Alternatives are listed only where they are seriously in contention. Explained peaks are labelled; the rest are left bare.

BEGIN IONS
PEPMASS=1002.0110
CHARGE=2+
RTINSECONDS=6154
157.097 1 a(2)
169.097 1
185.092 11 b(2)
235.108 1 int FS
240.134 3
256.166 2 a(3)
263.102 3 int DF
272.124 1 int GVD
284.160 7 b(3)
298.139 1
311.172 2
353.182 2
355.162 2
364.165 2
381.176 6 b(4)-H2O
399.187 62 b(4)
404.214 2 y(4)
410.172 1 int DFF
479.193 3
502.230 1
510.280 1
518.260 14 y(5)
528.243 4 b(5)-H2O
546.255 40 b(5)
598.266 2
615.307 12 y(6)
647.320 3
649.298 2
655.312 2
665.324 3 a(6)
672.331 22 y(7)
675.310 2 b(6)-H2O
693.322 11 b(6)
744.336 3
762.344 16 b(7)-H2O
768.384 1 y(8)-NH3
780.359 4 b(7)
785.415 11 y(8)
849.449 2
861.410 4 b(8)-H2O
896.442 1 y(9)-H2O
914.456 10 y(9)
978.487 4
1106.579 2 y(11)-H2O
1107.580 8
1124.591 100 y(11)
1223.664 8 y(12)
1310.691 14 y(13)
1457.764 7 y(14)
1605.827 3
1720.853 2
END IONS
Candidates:
- (+26)-TGVDFFSVPIELGPNGAEK, 0.90
Modified residues: an acetaldehyde adduct on the N-terminus | Error: +1.3 ppm | Intensity explained: 89% | Backbone bonds with an ion: 13 of 18 | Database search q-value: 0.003 | Precursor neutral mass: 2002.007 Da | Order taken from the database: T1-G2, P9-I10, G16-K19

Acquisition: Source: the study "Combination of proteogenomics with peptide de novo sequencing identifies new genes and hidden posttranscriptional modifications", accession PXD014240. The sample analysed here came from Sordaria macrospora. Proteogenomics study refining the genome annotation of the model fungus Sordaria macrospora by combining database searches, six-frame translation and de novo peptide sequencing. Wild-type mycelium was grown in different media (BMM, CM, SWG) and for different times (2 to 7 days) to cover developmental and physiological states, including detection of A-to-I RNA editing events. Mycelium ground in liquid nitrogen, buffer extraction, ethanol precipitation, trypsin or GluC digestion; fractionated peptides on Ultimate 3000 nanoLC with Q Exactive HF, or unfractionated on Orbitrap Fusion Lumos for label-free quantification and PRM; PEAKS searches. Recorded for this sample: strain: R19027 (wild type); genotype: wild type; genome: PRJNA391581; material: mycelium; time: 7 days; medium: BMM liquid medium; method: trypsin digestion, pH 8. Digested with trypsin.